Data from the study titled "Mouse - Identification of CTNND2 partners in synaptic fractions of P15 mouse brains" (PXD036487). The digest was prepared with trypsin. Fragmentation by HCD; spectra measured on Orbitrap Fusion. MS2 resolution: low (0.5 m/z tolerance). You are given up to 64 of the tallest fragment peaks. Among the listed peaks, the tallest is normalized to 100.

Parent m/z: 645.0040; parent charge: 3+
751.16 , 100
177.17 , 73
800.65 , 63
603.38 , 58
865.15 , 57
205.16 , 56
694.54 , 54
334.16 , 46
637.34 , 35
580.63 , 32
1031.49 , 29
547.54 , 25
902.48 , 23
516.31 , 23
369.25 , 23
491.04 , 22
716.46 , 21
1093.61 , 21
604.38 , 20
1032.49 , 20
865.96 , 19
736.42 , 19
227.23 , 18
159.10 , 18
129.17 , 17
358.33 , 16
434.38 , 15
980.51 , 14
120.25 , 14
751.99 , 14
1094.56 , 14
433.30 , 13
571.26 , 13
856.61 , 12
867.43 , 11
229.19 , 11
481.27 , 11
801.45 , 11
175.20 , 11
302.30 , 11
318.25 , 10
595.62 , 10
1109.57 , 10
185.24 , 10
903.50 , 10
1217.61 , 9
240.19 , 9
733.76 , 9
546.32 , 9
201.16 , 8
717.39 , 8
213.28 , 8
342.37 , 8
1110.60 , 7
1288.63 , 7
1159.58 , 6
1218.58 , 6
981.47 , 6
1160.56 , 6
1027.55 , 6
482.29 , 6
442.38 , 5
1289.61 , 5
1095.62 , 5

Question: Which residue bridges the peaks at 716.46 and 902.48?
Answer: That is a gap of 186.02, so it matches tryptophan (W) (residue mass 186.08).

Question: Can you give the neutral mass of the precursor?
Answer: The neutral mass is 1931.990 Da, from (m/z − 1.00728) × 3.

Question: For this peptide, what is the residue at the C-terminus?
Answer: Arginine, R.

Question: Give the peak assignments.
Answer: 751.16 = y12(2+), 177.17 = a2, 800.65 = y13(2+), 603.38 = y5, 865.15 = y14(2+), 205.16 = b2, 694.54 = y11(2+), 334.16 = b3, 580.63 = y9(2+), 1031.49 = y8 or b9, 902.48 = y7, 369.25 = y3, 716.46 = y6, 604.38 = y5 13C, 159.10 = immonium W, 120.25 = immonium F, 433.30 = b4, 175.20 = y1, 302.30 = y5(2+), 185.24 = y3(2+), 903.50 = y7 13C, 1217.61 = b10, 546.32 = b5, 717.39 = y6 13C, 1288.63 = y10, 1159.58 = y9, 1218.58 = b10 13C, 1160.56 = y9 13C, 1289.61 = y10 13C

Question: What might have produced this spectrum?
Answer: GFEVLVEKEWLSFGHR
Conf.: very high, 99%
Alternative assignments: nothing close

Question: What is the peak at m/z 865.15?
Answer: That peak, m/z 865.15, is y14(2+): the last 14 residues (EVLVEKEWLSFGHR), charge 2+.